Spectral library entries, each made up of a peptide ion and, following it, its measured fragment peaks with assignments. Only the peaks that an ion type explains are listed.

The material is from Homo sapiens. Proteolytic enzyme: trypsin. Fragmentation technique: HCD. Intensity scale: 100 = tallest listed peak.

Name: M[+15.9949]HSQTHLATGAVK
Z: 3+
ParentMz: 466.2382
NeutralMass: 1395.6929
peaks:
110.072:94% [imm H];
129.102:100% [y1-H2O];
130.086:82% [y1-NH3];
147.113:83% [y1];
212.103:6% [internal QT-H2O];
221.103:47% [b2-CH4SO];
230.114:14% [internal QT];
246.181:19% [y2];
285.101:21% [b2];
301.151:12% [internal ATGA];
360.647:6% [b6-H2O++];
369.653:46% [b6++];
374.240:5% [y4];
398.737:11% [y8++];
417.226:11% [y12+++];
426.195:28% [b7++];
444.906:15% [p-CH4SO+++];
461.711:20% [b8++];
475.287:22% [y5];
531.741:26% [b10-H2O++];
540.749:23% [b10++];
546.325:67% [y6];
556.805:19% [y11++];
576.267:10% [b11++];
583.230:12% [b5-H2O];
601.241:11% [b5];
659.411:39% [y7];
738.300:12% [b6];
897.519:6% [y9]
END
How sure: 99%

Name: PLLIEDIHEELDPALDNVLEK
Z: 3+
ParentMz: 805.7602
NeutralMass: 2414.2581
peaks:
110.071:18% [imm H];
129.102:21% [y1-H2O];
130.086:8% [y1-NH3];
147.113:15% [y1];
169.097:7% [internal PA];
183.149:100% [a2];
199.181:12% [internal LL-CO];
211.144:86% [b2];
227.176:10% [internal LL];
251.150:7% [internal IH];
258.144:9% [y2-H2O];
276.158:8% [y2];
324.228:33% [b3];
358.160:6% [internal IED];
389.241:14% [y3];
397.205:9% [internal LDPA];
471.245:6% [internal LIED];
499.778:14% [y9++];
509.234:5% [internal IHEE];
595.309:11% [b10++];
602.353:13% [y5];
610.316:7% [internal PALDNV];
681.380:10% [b6];
709.366:9% [b12++];
717.381:11% [y6];
811.403:13% [y14++];
830.459:15% [y7];
901.488:7% [y8];
989.973:6% [y17++];
998.550:60% [y9];
1046.541:9% [y18++];
1103.070:12% [y19++];
1103.568:19% [y19++ isotope];
1113.574:13% [y10];
1226.643:7% [y11];
1355.701:7% [y12];
1484.723:6% [y13]
END
How sure: 99%

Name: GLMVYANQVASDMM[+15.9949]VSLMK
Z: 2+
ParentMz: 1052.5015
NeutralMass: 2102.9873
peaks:
104.053:49% [imm M];
129.102:9% [y1-H2O];
136.075:15% [imm Y];
143.118:10% [a2];
147.113:17% [y1];
171.113:17% [b2];
203.121:14% [internal MV-CO];
231.116:11% [internal MV];
235.108:6% [internal YA];
243.108:12% [internal NQ];
263.139:7% [internal VY];
278.153:22% [y2];
302.153:100% [b3];
314.145:9% [internal ANQ];
334.175:14% [internal VYA];
349.150:7% [internal YAN];
373.227:17% [y3-H2O];
391.238:11% [y3];
394.178:6% [internal MVY];
401.221:30% [b4];
465.216:9% [internal MVYA];
477.208:8% [internal YANQ];
478.270:41% [y4];
564.285:8% [b5];
577.342:13% [y5];
607.331:8% [a6];
635.326:8% [b6];
660.375:8% [y6-CH4SO];
724.373:7% [y6];
732.336:11% [b7-NH3];
791.416:10% [y7-CH4SO];
855.411:14% [y7];
860.395:15% [b8-NH3];
877.425:7% [b8];
906.442:7% [y8-CH4SO];
970.437:10% [y8];
976.496:6% [b9];
993.474:19% [y9-CH4SO];
1057.470:25% [y9];
1064.512:40% [y10-CH4SO];
1128.508:60% [y10];
1163.577:21% [y11-CH4SO];
1227.574:30% [y11];
1355.636:7% [y12];
1405.679:9% [y13-CH4SO];
1469.671:12% [y13];
1476.709:10% [y14-CH4SO];
1540.730:10% [y14]
END
How sure: 95%

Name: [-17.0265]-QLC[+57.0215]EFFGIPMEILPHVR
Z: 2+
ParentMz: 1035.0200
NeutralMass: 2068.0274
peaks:
101.071:1% [imm Q];
104.053:4% [imm M];
110.071:5% [imm H];
120.081:6% [imm F];
133.043:8% [imm C(cam)];
175.119:6% [y1];
290.080:23% [internal C[+57.0215]E];
295.143:2% [internal FF];
352.163:1% [internal FFG];
358.142:3% [internal PME];
385.154:31% [b3];
437.148:6% [internal C[+57.0215]EF];
471.225:3% [internal IPME];
481.205:3% [internal EFFG];
491.269:6% [y4-NH3];
508.299:26% [y4];
514.196:53% [b4];
546.303:5% [y9++];
621.385:8% [y5];
633.268:8% [a5];
643.254:6% [b5-H2O];
661.263:27% [b5];
734.465:6% [y6];
790.313:2% [b6-H2O];
808.327:9% [b6];
863.505:3% [y7];
865.348:7% [b7];
979.492:3% [y16++];
1074.560:3% [y9-NH3];
1091.602:100% [y9];
1204.673:4% [y10];
1261.707:19% [y11];
1408.775:9% [y12]
END
How sure: 99%

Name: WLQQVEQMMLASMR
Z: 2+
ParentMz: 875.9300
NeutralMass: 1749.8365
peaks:
101.071:36% [imm Q];
102.055:9% [imm E];
104.053:14% [imm M];
159.077:12% [internal AS];
159.091:59% [imm W];
175.119:53% [y1];
201.123:26% [internal VE-CO];
229.117:8% [internal VE];
242.149:21% [internal LQ];
257.124:25% [internal QQ];
272.176:57% [a2];
300.169:35% [b2];
370.209:9% [internal LQQ];
393.191:34% [y3];
428.229:18% [b3];
464.228:20% [y4];
556.288:10% [b4];
577.311:25% [y5];
708.350:31% [y6];
717.332:35% [y12-H2O++];
839.393:22% [y7];
967.450:48% [y8];
1096.494:100% [y9];
1195.565:59% [y10];
1323.618:33% [y11]
END
How sure: 99%